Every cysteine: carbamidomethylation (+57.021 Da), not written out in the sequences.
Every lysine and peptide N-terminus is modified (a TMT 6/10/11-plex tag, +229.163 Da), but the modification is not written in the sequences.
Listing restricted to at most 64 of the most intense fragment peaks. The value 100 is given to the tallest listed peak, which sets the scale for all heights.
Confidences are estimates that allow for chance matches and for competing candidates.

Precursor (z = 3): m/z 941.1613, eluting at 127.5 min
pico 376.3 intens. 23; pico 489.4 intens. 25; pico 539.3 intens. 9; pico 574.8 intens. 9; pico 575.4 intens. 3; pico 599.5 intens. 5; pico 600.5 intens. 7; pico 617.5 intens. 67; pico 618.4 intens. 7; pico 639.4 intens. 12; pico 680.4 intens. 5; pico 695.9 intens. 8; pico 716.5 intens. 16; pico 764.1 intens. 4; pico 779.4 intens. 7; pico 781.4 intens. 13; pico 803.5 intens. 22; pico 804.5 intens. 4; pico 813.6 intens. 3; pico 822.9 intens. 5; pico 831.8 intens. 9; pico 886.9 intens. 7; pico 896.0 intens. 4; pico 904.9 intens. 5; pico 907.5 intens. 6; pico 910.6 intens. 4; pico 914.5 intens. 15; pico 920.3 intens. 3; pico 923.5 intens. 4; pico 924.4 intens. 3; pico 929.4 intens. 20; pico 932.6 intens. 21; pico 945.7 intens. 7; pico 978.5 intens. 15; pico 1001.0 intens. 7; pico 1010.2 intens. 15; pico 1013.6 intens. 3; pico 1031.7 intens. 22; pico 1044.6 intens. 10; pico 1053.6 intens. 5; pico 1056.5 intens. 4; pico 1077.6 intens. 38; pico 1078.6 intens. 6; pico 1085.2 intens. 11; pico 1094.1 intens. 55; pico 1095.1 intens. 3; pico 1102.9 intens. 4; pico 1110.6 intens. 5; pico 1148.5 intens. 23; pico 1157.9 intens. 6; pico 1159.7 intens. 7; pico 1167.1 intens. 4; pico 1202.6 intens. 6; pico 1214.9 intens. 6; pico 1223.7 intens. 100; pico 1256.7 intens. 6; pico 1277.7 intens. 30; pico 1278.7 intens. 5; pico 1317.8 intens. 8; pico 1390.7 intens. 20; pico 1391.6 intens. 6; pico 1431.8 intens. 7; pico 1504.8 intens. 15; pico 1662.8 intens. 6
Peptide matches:
1. M(ox)ESADQAVAELNGTQVESVQLK	secure, 99%
Formula: C113[13C]8H203N29[15N]2O43S; Intensity explained: 74%; Cleavages seen: 17 of 21; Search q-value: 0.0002; Protein match: Negative elongation factor E (NELFE, P18615); Location: 305-326; Organism: Homo sapiens; Observed mass: 2820.462 Da; Residues whose order the peaks leave open: M1-D5
Fragment assignments:
pico 376.3 intens. 23 y1; pico 489.4 intens. 25 y2; pico 539.3 intens. 9 b8 2+; pico 574.8 intens. 9 b9 2+; pico 575.4 intens. 3 b3-H2O; pico 599.5 intens. 5 y3-H2O; pico 600.5 intens. 7 y3-NH3; pico 617.5 intens. 67 y3; pico 618.4 intens. 7 y3 M+1; pico 639.4 intens. 12 b10 2+; pico 680.4 intens. 5 unknown; pico 695.9 intens. 8 b11 2+; pico 716.5 intens. 16 y4; pico 764.1 intens. 4 y12-H2O 2+; pico 779.4 intens. 7 b5; pico 781.4 intens. 13 b13 2+; pico 803.5 intens. 22 y5; pico 804.5 intens. 4 y5 M+1; pico 813.6 intens. 3 unknown; pico 822.9 intens. 5 b14-H2O 2+; pico 831.8 intens. 9 b14 2+; pico 886.9 intens. 7 unknown; pico 896.0 intens. 4 b15 2+; pico 904.9 intens. 5 unknown; pico 907.5 intens. 6 b6; pico 910.6 intens. 4 unknown; pico 914.5 intens. 15 y6-H2O or y15-NH3 2+; pico 920.3 intens. 3 unknown; pico 923.5 intens. 4 unknown; pico 924.4 intens. 3 unknown; pico 929.4 intens. 20 unknown; pico 932.6 intens. 21 y6; pico 945.7 intens. 7 b16 2+; pico 978.5 intens. 15 b7; pico 1001.0 intens. 7 b17-H2O 2+; pico 1010.2 intens. 15 b17 2+; pico 1013.6 intens. 3 unknown; pico 1031.7 intens. 22 y7; pico 1044.6 intens. 10 b18-H2O 2+; pico 1053.6 intens. 5 b18 2+; pico 1056.5 intens. 4 unknown; pico 1077.6 intens. 38 b8; pico 1078.6 intens. 6 b8 M+1; pico 1085.2 intens. 11 unknown; pico 1094.1 intens. 55 b19-H2O 2+; pico 1095.1 intens. 3 unknown; pico 1102.9 intens. 4 unknown; pico 1110.6 intens. 5 unknown; pico 1148.5 intens. 23 b9; pico 1157.9 intens. 6 unknown; pico 1159.7 intens. 7 y8; pico 1167.1 intens. 4 b20 2+; pico 1202.6 intens. 6 unknown; pico 1214.9 intens. 6 unknown; pico 1223.7 intens. 100 unknown; pico 1256.7 intens. 6 unknown; pico 1277.7 intens. 30 b10; pico 1278.7 intens. 5 b10 M+1; pico 1317.8 intens. 8 y10; pico 1390.7 intens. 20 b11; pico 1391.6 intens. 6 b11 M+1; pico 1431.8 intens. 7 y11; pico 1504.8 intens. 15 b12; pico 1662.8 intens. 6 b14

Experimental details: The analysed material came from Homo sapiens. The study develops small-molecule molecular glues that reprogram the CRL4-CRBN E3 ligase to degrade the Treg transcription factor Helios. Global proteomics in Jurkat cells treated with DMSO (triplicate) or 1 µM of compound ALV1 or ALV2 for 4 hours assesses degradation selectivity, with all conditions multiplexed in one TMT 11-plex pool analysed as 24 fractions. The sample was digested using trypsin. Acquired on Orbitrap Fusion Lumos with CID. Low-resolution MS/MS; allow 0.5 m/z on fragment masses.